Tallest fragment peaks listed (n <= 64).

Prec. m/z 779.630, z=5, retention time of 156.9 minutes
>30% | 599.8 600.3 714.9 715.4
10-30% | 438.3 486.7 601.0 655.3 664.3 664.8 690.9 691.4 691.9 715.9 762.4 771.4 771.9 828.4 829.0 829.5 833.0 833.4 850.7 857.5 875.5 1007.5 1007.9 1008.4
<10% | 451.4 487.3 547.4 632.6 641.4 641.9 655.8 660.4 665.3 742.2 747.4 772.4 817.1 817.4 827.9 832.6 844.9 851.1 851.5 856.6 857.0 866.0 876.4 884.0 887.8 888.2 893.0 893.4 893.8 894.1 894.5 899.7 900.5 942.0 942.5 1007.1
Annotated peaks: y5^2+ or b5^2+ 438.3; y1 451.4; b2 547.4; y8^2+ or b8^2+ 599.8; b3 660.4; y10^2+ 715.4; y20^3+ 833.0; b5-18 or y5-18 857.5; y5 or b5 875.5
Sequences that fit:
#1 (tmtpro)-EILNTPLLTVQEGAVEDLILTEPEPEHTGK(tmtpro) | confident, 99%
Formula: C161[13C]14H287N37[15N]4O57
Theoretical neutral mass: 3893.1171 Da
Explained intensity: 24%
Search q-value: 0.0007
From protein: 5-taurinomethyluridine-[tRNA] synthase subunit MTO1, mitochondrial (MTO1, Q9Y2Z2)
Order not fixed by the main ion series: E1-I2, N4-V10, Q11-L20, T21-G29

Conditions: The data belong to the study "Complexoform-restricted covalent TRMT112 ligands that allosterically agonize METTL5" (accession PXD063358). Sample species: Homo sapiens. Experimental condition: strain: Ramos; material: cells; extract: streptavidin enrichment of probe-labelled proteins (protein-directed ABPP); method: TMT multiplex, MS3, Orbitrap; multiplexed conditions: DMSO or competitors FWG-1A, FWG-1B, FWG-2A, FWG-2B (50 µM, 3 h) followed by alkyne probes FWG-3A, FWG-3B, FWG-4A, FWG-4B (10 µM, 1 h); fraction: 06. The digesting enzyme was trypsin. The experiment used CID for fragmentation. Fragments were measured at unit resolution, so match them within 0.5 m/z.